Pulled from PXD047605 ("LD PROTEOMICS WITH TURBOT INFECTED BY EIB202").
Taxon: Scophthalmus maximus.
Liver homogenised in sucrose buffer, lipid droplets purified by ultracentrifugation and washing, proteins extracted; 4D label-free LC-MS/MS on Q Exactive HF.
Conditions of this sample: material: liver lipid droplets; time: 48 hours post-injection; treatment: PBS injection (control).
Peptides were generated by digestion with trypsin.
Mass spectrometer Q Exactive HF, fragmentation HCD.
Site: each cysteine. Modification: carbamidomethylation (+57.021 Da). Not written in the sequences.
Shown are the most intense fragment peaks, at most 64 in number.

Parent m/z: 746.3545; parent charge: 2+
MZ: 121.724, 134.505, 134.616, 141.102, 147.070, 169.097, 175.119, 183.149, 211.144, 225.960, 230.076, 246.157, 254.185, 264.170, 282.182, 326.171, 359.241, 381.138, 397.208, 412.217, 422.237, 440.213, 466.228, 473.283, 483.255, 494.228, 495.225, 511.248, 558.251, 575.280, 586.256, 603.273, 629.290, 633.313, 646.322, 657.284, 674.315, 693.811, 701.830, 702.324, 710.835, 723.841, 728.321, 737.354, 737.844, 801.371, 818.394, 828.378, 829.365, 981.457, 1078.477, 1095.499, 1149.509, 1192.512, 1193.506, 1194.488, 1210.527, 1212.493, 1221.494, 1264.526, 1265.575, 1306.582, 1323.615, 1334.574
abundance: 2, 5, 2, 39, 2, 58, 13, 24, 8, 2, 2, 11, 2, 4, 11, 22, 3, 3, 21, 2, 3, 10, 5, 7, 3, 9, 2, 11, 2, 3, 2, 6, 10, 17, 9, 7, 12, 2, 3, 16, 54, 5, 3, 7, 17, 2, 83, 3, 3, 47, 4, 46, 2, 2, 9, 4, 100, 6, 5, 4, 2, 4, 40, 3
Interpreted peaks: 141.10 is a2 | 169.10 is b2 | 175.12 is y1 | 183.15 is int. PI-CO | 211.14 is int. PI | 230.08 is int. DN | 246.16 is y2 | 254.19 is a3 | 264.17 is b3-H2O | 282.18 is b3 | 326.17 is int. PID | 359.24 is y3 | 397.21 is b4 | 440.21 is int. PIDN | 473.28 is y4 | 483.26 is a5 | 494.23 is b5-NH3 | 511.25 is b5 | 603.27 is int. PIDNY | 633.31 is y5 | 646.32 is a6 | 657.28 is b6-NH3 | 674.32 is b6 | 701.83 is y12-H2O^2 | 702.32 is y12-NH3^2 | 710.84 is y12^2 | 728.32 is b7-NH3 | 737.35 is prec-H2O^2 | 737.84 is prec-NH3^2 | 801.37 is y7-NH3 | 818.39 is y7 | 981.46 is y8 | 1078.48 is y9-NH3 | 1095.50 is y9 | 1192.51 is y10-H2O | 1193.51 is y10-NH3 | 1210.53 is y10 | 1306.58 is y11-NH3 | 1323.62 is y11
Best match: APIDNYANCNLAR - 99%
Modified residues: only the fixed ones; Elemental formula: C62H98N20O21S; Matched intensity: 90%; Bond coverage: 11 of 12; Precursor neutral mass: 1490.694 Da